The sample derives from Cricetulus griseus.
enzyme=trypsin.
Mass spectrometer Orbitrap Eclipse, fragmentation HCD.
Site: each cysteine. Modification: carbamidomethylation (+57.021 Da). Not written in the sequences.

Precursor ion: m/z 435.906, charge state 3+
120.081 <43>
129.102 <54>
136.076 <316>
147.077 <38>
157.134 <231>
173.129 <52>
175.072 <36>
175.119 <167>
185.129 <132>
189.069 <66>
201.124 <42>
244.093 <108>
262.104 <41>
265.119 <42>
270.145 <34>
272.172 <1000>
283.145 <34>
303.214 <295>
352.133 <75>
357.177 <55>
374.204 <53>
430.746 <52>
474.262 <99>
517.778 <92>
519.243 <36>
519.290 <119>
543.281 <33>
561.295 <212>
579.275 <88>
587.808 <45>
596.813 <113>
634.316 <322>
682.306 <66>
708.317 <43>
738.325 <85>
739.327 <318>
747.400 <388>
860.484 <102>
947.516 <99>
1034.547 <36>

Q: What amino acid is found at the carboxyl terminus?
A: Arginine, i.e. R.

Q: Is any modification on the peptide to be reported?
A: No modifications to list.

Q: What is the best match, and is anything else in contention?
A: LASSSLLDTDKR
Match probability: 99%

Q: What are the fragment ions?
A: 747.400 (y6), 634.316 (y5), 303.214 (y2), 157.134 (a2), 561.295 (y10^2), 175.119 (y1), 185.129 (b2), 519.290 (y4), 596.813 (y11^2), 244.093 (int. SSS-H2O), 860.484 (y7), 474.262 (y8^2), 947.516 (y8), 517.778 (y9^2), 374.204 (y6^2), 430.746 (y7^2), 173.129 (int. SL-CO), 587.808 (y11-H2O^2), 201.124 (int. SL), 262.104 (int. SSS), 147.077 (int. SS-CO), 175.072 (int. SS), 1034.547 (y9)